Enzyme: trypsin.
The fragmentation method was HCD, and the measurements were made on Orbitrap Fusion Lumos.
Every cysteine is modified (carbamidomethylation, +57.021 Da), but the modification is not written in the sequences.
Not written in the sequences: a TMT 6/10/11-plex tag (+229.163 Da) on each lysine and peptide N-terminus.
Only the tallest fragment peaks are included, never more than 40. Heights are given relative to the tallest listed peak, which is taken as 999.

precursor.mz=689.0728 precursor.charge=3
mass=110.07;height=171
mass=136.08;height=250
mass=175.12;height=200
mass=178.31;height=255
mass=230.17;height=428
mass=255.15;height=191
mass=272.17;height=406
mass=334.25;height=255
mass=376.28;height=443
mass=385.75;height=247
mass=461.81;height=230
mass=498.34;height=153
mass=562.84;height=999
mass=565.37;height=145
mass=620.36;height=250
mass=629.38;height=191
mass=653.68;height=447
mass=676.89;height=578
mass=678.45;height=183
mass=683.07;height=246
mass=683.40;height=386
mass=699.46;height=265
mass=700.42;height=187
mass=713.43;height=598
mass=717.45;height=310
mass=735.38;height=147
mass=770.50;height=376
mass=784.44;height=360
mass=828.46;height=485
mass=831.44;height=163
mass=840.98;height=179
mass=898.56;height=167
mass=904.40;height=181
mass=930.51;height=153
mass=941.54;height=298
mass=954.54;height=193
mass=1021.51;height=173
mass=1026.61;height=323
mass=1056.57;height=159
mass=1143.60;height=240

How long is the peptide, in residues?
The peptide is 16 residues long.

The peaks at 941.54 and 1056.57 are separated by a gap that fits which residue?
The match is aspartate (D): gap 115.03, residue mass 115.03.

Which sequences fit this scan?
1. RPVILNSDLDSQLIPR [99%]

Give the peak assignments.
m/z 175.12: y1
m/z 230.17: cleaved tag
m/z 255.15: y2-NH3
m/z 272.17: y2
m/z 461.81: b6²⁺
m/z 498.34: y4
m/z 562.84: b8²⁺
m/z 565.37: b3-NH3
m/z 676.89: b10²⁺
m/z 678.45: b4-NH3
m/z 683.07: prec-H2O³⁺
m/z 683.40: prec-NH3³⁺
m/z 713.43: y6
m/z 784.44: b12²⁺
m/z 828.46: y7
m/z 840.98: b13²⁺
m/z 941.54: y8
m/z 1056.57: y9
m/z 1143.60: y10

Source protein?
Transcription termination factor MTERF8, chloroplastic (MTERF8, Q9FK23), residues 238 to 253.